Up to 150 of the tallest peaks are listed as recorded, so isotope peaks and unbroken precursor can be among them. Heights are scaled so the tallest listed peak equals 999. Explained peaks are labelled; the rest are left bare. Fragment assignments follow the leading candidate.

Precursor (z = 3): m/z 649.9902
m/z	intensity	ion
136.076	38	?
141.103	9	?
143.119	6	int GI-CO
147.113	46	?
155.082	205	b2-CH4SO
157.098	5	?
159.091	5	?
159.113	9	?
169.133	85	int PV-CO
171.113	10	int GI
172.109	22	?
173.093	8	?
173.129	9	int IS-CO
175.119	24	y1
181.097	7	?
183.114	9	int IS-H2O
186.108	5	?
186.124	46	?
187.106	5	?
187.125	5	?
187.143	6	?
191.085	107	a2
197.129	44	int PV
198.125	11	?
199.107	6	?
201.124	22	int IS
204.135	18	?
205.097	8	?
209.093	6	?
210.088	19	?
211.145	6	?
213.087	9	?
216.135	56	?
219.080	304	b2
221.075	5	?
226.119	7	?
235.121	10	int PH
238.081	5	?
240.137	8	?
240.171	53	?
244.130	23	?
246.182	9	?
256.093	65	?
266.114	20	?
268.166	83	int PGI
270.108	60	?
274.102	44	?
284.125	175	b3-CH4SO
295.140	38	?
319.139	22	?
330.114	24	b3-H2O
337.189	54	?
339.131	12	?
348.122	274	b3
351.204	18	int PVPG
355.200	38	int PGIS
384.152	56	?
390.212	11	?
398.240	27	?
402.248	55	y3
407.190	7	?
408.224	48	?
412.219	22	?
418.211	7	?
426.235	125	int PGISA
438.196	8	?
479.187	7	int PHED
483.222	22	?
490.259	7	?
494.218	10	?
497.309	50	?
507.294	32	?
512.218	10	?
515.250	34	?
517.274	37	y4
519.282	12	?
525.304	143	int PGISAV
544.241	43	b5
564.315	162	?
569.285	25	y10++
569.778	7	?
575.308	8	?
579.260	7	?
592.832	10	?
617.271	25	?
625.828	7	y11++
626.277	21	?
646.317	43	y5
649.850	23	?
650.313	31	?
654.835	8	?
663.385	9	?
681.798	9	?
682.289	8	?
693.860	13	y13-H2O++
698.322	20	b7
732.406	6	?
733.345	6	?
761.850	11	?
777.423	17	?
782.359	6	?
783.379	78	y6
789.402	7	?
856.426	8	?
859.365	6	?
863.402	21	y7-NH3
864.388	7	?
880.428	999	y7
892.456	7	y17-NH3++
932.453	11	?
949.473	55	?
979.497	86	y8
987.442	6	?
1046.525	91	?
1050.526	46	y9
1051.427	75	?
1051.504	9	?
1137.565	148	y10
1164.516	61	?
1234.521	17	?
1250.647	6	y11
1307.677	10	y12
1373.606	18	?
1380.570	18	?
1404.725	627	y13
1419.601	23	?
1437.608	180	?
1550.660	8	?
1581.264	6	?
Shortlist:
#1 M[Oxidation]AEPVPGISAVPHEDNLR - confident
Chemical formula: C83H134N24O28S
Monoisotopic mass: 1946.9520 Da
Matched intensity: 65%
Cleavages seen: 14 of 17
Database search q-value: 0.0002
Protein: E2 ubiquitin-conjugating enzyme (BJF96_g7843, A0A2J8EI07)
Residues: 15-32
Species: Verticillium dahliae
Precursor neutral mass: 1946.949 Da
Cleavage: one end was not made by the enzyme
Order not shown by the fragments: M1-A2, P4-V5, N16-L17

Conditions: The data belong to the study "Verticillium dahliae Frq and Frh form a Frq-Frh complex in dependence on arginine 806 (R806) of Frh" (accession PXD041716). Origin (species): Verticillium dahliae JR2. Sample details: strain: JR2; material: mycelium; medium: simulated xylem medium; time: 2 days; extract: GFP pull-down eluate. Digestion: trypsin. The instrument in this experiment was Q Exactive HF. Fragment m/z values are singly charged equivalents where a charge could be assigned, and as recorded otherwise.